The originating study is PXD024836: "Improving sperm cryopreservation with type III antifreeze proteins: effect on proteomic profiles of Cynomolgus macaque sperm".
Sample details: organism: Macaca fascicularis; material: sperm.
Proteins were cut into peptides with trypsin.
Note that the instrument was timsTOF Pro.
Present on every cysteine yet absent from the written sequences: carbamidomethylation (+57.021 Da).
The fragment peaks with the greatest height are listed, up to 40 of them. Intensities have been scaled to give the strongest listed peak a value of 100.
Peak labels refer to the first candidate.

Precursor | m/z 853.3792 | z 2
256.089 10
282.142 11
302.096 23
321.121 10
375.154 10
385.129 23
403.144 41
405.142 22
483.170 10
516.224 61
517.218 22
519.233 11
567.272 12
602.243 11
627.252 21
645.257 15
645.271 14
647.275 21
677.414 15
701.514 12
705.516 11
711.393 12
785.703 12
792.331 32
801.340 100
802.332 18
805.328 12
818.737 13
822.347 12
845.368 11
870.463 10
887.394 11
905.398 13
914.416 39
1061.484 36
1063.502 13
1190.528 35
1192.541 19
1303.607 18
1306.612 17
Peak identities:
mz,ion
801.340,y7
914.416,y8 +I
1061.484,y9 +F
1190.528,y10 +E
1303.607,y11 +I
403.144,b4
516.224,b5 +I
645.271,b6 +E
792.331,b7 +F
256.089,b3-18
385.129,b4-18
627.252,b6-18
887.394,b8-18
302.096,int(DGE)
Suggested sequence: TDGEIEFISSMEGYK - 0.90
Mods: none | Calculated monoisotopic mass: 1704.7553 Da | Mass error: -6.7 ppm | Matched intensity: 57% | Bonds covered: 5 of 14 | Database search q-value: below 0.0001 | Observed mass: 1704.744 Da